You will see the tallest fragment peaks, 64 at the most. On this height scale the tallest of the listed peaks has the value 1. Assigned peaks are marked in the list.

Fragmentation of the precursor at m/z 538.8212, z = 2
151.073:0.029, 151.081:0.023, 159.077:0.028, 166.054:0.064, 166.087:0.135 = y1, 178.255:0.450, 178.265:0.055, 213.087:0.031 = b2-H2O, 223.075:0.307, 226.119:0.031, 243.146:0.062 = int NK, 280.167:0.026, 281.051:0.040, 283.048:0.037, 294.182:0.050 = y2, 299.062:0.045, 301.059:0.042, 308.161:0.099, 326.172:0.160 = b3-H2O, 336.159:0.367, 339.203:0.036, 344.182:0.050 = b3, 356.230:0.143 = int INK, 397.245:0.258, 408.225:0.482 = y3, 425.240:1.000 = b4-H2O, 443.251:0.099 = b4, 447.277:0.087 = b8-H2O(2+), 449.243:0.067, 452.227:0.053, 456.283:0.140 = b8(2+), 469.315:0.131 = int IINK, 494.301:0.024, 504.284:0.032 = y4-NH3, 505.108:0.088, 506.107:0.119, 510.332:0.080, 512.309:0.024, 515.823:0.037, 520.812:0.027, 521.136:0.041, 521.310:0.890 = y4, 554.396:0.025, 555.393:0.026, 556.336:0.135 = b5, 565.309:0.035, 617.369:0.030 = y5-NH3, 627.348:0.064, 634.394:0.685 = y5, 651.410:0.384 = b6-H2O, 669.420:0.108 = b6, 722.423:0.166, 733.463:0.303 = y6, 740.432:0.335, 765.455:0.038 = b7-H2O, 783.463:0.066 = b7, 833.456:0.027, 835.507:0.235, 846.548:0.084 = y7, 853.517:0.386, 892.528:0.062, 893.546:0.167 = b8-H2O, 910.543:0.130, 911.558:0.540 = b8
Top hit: ETIVIINKF
Estimated confidence: 0.99
Runners-up: none
Precursor error: +0.1 ppm; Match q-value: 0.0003; From protein: RING finger protein 145 (RNF145, Q96MT1); Protein positions: 166-174; Taxon: Homo sapiens; Order not shown by the fragments: E1-T2

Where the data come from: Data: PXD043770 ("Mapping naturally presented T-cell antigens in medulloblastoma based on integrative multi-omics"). The sample is from Homo sapiens. Conditions of this sample: material: brain tumor tissue; clinical group: medulloblastoma; extract: HLA class I immunoprecipitation (W6/32). Note that the peptides were measured with no protease digestion. How were the spectra acquired? On Orbitrap Fusion Lumos, using CID.